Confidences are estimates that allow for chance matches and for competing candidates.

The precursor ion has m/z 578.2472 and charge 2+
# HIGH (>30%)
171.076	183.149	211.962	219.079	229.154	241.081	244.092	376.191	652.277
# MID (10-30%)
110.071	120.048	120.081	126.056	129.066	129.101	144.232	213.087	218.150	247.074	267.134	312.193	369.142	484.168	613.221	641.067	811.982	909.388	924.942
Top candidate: DMTGVGMMDAK [high]
Modified residues: none
Monoisotopic mass: 1154.4770 Da
Bond coverage: 3 of 10
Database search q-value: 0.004
Observed mass: 1154.480 Da
Residues the ladder does not order: D1-M2, T3-V5, G6-D9, A10-K11
Peak assignments: {"219.08": "a2", "652.28": "y6", "218.15": "y2", "129.10": "y1-H2O", "247.07": "b2"}

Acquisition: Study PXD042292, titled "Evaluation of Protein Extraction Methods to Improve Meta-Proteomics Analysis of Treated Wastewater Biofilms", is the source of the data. Cleavage enzyme: trypsin. Which instrument? Q Exactive HF.